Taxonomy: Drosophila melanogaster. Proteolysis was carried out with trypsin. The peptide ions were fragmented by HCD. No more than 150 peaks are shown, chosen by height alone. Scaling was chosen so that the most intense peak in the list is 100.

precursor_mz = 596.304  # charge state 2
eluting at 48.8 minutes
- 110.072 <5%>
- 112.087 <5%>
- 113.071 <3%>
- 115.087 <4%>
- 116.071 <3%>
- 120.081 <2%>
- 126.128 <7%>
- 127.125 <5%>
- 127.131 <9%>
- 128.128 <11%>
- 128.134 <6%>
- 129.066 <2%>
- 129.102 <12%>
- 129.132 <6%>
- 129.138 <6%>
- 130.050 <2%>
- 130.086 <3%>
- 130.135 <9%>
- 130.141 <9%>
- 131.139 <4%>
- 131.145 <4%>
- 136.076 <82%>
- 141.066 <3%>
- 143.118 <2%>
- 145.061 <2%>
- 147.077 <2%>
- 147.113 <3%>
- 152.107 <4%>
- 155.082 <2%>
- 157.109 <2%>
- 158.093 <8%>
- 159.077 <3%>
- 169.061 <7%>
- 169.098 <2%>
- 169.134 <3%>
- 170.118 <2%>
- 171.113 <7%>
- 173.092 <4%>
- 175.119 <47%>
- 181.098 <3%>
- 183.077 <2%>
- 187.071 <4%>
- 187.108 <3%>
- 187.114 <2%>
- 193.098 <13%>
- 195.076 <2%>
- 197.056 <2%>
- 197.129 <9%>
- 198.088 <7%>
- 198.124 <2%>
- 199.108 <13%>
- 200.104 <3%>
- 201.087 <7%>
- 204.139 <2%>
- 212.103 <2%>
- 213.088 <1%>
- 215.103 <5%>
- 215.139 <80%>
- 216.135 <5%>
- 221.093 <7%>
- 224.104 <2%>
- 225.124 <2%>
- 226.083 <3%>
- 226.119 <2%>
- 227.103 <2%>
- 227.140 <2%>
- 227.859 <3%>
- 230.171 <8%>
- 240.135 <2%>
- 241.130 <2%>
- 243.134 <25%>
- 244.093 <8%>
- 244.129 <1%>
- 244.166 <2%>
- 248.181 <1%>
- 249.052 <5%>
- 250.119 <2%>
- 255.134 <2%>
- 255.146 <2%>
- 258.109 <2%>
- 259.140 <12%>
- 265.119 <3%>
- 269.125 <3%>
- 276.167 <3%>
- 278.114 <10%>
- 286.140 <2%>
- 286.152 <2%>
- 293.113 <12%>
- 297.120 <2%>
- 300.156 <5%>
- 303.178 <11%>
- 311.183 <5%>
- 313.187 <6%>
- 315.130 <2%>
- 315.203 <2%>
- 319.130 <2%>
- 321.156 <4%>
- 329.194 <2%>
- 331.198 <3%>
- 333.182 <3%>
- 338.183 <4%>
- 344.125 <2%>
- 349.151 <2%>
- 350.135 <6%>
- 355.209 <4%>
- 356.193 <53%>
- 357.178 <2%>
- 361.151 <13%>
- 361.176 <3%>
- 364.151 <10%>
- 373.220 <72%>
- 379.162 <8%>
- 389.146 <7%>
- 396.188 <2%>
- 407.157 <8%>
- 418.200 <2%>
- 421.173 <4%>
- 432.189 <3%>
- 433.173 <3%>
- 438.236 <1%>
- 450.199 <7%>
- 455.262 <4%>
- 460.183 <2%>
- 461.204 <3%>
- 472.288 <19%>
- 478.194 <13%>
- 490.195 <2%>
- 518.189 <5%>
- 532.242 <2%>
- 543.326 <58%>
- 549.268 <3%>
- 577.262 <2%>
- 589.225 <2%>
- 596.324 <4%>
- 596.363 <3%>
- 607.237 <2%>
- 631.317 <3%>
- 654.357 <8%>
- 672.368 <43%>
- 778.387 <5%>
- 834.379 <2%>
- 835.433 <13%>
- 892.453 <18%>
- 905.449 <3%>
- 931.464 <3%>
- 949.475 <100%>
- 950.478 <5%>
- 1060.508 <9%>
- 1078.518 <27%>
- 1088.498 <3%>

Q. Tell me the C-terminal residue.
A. Arginine, written R.

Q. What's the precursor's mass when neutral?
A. 1190.593 Da; that is (m/z − 1.00728) times 2.

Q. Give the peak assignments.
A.
- 175.119: y1 +R
- 276.167: y2 +T
- 373.220: y3 +P
- 472.288: y4 +V
- 543.326: y5 +A
- 672.368: y6 +E
- 835.433: y7 +Y
- 892.453: y8 +G
- 949.475: y9 +G
- 1078.518: y10 +E
- 243.134: b2 +LE
- 300.156: b3 +G
- 357.178: b4 +G
- 157.109: y1-H2O
- 158.093: y1-NH3
- 259.140: y2-NH3
- 355.209: y3-H2O
- 356.193: y3-NH3
- 455.262: y4-NH3
- 654.357: y6-H2O
- 931.464: y9-H2O
- 1060.508: y10-H2O
- 225.124: b2-H2O
- 215.139: a2
- 143.118: internal AV-CO
- 159.077: internal EG-CO
- 169.061: internal EG-H2O
- 169.134: internal VP-CO
- 171.113: internal AV
- 173.092: internal EA-CO
- 181.098: internal PT-H2O
- 183.077: internal EA-H2O
- 187.071: internal EG
- 193.098: internal GY-CO
- 197.129: internal VP
- 199.108: internal PT
- 201.087: internal EA
- 221.093: internal GY
- 226.083: internal EGG-H2O
- 244.093: internal EGG
- 265.119: internal YE-CO
- 278.114: internal GGY
- 293.113: internal YE
- 350.135: internal GYE
- 364.151: internal YEA
- 407.157: internal EGGY
- 421.173: internal GYEA
- 112.087: immonium R-NH3
- 136.076: immonium Y
- 126.128: reporter ion
- 127.125: reporter ion
- 127.131: reporter ion
- 128.128: reporter ion
- 128.134: reporter ion
- 129.132: reporter ion
- 129.138: reporter ion
- 130.135: reporter ion
- 130.141: reporter ion
- 131.139: reporter ion
- 131.145: reporter ion
- 950.478: y9 isotope

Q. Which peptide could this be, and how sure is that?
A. LEGGYEAVPTR
Posterior probability: 99%

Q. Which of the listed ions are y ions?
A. y1, y2, y3, y4, y5, y6, y7, y8, y9 and y10.